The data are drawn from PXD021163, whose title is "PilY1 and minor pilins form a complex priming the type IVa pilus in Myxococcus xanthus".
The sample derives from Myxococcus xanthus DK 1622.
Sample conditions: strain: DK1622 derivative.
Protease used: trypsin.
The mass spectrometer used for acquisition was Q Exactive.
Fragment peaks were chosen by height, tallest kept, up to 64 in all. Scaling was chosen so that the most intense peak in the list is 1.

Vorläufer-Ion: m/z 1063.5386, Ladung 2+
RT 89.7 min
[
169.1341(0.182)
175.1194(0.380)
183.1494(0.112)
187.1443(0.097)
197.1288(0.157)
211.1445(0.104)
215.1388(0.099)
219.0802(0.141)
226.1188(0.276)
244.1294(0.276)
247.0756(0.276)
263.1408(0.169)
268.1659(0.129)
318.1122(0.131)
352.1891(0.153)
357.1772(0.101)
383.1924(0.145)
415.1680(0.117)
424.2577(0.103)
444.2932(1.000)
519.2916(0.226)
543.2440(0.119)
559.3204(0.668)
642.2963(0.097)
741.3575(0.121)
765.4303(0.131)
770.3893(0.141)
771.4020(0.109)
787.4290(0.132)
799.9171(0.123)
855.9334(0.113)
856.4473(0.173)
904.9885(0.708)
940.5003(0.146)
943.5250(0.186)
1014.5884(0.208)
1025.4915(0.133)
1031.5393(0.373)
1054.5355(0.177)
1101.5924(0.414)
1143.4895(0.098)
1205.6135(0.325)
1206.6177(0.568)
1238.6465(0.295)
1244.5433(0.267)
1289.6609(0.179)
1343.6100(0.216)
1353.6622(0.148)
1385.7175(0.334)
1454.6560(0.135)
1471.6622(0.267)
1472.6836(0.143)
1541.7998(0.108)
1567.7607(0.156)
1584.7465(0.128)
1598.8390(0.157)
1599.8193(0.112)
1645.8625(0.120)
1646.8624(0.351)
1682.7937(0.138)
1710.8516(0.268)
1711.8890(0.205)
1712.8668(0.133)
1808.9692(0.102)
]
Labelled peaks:
| m/z | ion |
|---|---|
| 175.1194 | y1 |
| 183.1494 | int. PL-CO |
| 211.1445 | int. PL |
| 219.0802 | a2 |
| 247.0756 | b2 |
| 268.1659 | int. PLG |
| 318.1122 | b3 |
| 415.1680 | b4 |
| 424.2577 | int. PLGGV |
| 444.2932 | y4 |
| 559.3204 | y5 |
| 642.2963 | b7 |
| 741.3575 | b8 |
| 771.4020 | y15 2+ |
| 787.4290 | y7 |
| 799.9171 | y16 2+ |
| 856.4473 | y17 2+ |
| 904.9885 | y18 2+ |
| 940.5003 | y19 2+ |
| 943.5250 | y9 |
| 1025.4915 | b10 |
| 1054.5355 | parent-H2O 2+ |
| 1101.5924 | y11 |
| 1238.6465 | y12 |
| 1385.7175 | y13 |
| 1541.7998 | y15 |
| 1567.7607 | b16 |
| 1598.8390 | y16 |
| 1682.7937 | b17 |
| 1711.8890 | y17 |
| 1808.9692 | y18 |
Candidates:
1) DMAPLGGVFHSAGVLDDGVLR [99%]
Modifications: none; Elemental formula: C93H148N26O29S; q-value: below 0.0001; Protein match: Non-ribosomal peptide synthase/polyketide synthase (MXAN_4299, Q1D4E9); Residues: 2662-2682